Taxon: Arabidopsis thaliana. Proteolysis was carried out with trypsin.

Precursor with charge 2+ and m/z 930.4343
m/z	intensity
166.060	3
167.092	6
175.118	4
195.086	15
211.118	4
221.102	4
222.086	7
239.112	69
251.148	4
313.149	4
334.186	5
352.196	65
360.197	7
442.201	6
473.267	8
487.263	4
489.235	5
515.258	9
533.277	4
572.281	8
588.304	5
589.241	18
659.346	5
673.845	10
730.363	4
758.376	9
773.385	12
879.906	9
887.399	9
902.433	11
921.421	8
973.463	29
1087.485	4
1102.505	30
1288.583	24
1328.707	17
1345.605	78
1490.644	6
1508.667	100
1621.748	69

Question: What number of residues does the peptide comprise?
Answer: 16 residues in total.

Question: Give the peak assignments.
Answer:
175.118: y1 +R
360.197: y3 +NA
489.235: y4 +E
588.304: y5 +V
659.346: y6 +A
773.385: y7 +N
902.433: y8 +E
973.463: y9 +A
1102.505: y10 +E
1288.583: y11 +W
1345.605: y12 +G
1508.667: y13 +Y
1621.748: y14 +L
879.906: y15²⁺ +H
239.112: b2 +TH
352.196: b3 +L
515.258: b4 +Y
572.281: b5 +G
887.399: b7 +WE
1087.485: b9 +AE
1490.644: y13-H2O
221.102: b2-H2O
334.186: b3-H2O
211.118: a2
487.263: a4
921.421: p-H2O²⁺
251.148: int HL

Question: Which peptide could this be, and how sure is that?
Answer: THLYGWEAENAVENAR
Reliability: near certain, 99%

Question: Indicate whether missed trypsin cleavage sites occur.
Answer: No.

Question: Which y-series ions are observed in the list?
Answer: y1, y3, y4, y5, y6, y7, y8, y9, y10, y11, y12, y13, y14 and y15.

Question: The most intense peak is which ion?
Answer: The m/z 1508.667 peak is y13, meaning the last 13 residues (YGWEAENAVENAR), charge 1+.

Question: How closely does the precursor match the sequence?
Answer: theoretical_mz=930.4372; error=-3.1 ppm.